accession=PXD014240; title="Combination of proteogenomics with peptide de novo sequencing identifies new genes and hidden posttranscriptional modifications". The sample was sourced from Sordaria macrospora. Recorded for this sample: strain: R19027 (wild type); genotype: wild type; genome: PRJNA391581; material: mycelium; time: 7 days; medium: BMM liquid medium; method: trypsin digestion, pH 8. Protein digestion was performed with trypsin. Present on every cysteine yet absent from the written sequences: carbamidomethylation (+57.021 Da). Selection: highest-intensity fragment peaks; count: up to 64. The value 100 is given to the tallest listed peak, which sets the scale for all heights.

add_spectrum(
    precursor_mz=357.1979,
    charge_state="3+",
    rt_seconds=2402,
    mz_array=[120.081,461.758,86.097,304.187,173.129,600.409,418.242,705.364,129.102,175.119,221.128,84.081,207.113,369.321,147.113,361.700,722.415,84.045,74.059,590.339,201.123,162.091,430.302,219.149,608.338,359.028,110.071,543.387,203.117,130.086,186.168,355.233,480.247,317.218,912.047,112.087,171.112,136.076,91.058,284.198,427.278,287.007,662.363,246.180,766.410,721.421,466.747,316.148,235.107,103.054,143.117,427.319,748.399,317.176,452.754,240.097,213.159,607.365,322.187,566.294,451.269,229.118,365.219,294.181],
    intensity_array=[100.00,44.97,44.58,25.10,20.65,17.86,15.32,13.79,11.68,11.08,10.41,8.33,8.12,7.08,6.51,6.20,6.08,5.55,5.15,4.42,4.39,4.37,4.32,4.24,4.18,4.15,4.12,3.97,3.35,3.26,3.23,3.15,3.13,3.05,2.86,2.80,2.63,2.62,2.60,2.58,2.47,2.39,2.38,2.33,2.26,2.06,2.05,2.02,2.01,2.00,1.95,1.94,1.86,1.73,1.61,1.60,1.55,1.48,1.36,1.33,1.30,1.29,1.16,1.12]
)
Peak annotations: {"y1 +R": 175.119, "y4 +YLR": 607.365, "y4^2": 304.187, "y5^2 +D": 361.700, "y6^2 +I": 418.242, "y7^2 +S": 461.758, "b2 +FS": 235.107, "y3-17": 427.278, "y4-17": 590.339, "y5-17": 705.364, "y7-18^2": 452.754, "a2": 207.113, "internal-SI-28": 173.129, "internal-SI": 201.123, "internal-ID": 229.118, "internal-SID": 316.148, "L/I immonium": 86.097, "R-17 immonium": 112.087, "F immonium": 120.081, "Y immonium": 136.076}
ID: FSIDYLRR
How sure: 99%
Elemental formula: C49H76N14O13
Neutral mass: 1068.572 Da
Residues whose order the peaks leave open: Y5-R7
Probable co-eluting peptide: TFVLKDAFK, charge 3, m/z 356.87; its peaks: y1 147.113, y2 294.181, y3 365.219, y4 480.247, y5 608.338, y6 721.421